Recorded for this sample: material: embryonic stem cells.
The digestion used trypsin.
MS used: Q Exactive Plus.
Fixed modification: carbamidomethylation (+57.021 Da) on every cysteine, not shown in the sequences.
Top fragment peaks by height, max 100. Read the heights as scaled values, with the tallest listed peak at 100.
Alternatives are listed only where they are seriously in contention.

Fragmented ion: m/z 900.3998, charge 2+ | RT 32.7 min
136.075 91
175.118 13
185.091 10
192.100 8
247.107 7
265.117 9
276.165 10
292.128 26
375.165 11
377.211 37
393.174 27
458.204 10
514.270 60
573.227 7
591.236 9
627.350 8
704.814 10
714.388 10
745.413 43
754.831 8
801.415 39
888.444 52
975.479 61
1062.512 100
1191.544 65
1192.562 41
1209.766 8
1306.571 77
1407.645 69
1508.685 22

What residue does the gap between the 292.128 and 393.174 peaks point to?
gap=101.046; residue=threonine (T); residue mass=101.048

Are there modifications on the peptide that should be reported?
No modifications to list.

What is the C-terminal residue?
That is arginine (R).

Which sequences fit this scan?
AGYTTDESSSSSLHTTR
Probability: 0.90
Next best: none

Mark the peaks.
136.075 [imm Y], 175.118 [y1], 247.107 [int YT-H2O], 265.117 [int YT], 276.165 [y2], 292.128 [b3], 375.165 [b4-H2O], 377.211 [y3], 393.174 [b4], 514.270 [y4], 591.236 [b6-H2O], 627.350 [y5], 714.388 [y6], 754.831 [y14^2+], 801.415 [y7], 888.444 [y8], 975.479 [y9], 1062.512 [y10], 1191.544 [y11], 1306.571 [y12], 1407.645 [y13], 1508.685 [y14]

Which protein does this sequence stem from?
RNA-binding protein FXR2 (Fxr2, Q9WVR4), residues 409 to 425.

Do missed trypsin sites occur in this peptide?
None.

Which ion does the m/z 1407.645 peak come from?
That peak, m/z 1407.645, is y13: the last 13 residues (TDESSSSSLHTTR), charge 1+.